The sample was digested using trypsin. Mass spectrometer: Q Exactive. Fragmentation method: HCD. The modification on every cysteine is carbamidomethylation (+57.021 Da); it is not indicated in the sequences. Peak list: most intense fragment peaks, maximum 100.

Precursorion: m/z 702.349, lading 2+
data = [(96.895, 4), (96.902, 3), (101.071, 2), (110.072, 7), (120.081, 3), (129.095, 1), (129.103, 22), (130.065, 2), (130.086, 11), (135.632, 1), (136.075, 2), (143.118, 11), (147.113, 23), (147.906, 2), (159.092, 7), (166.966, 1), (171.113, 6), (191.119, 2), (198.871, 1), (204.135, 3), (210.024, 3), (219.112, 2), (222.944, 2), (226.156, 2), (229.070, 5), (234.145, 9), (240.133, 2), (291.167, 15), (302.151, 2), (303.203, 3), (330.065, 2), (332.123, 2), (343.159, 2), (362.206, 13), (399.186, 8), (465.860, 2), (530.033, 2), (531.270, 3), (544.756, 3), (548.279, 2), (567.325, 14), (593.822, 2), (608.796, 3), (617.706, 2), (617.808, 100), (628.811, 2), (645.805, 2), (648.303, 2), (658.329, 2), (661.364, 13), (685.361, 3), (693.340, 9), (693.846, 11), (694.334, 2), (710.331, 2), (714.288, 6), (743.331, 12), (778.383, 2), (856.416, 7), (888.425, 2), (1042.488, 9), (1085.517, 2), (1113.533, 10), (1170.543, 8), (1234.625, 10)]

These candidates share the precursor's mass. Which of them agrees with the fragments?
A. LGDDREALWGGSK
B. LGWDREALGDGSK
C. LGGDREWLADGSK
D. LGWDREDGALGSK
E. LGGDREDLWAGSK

E.

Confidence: 99%
Assignments: 147.113 = y1 | 129.103 = y1-H2O | 291.167 = y3 | 362.206 = y4 | 661.364 = y6 | 743.331 = b7 | 143.118 = a2 | 693.846 = precursor-NH3²⁺ | 130.086 = y1-NH3 | 1113.533 = b10 | 693.340 = precursor-H2O²⁺ | 234.145 = y2 | 1042.488 = b9 | 1170.543 = b11 | 159.092 = immonium W | 856.416 = b8 | 171.113 = b2 | 531.270 = y9²⁺ | 645.805 = y12²⁺ | 548.279 = y5 | 343.159 = b4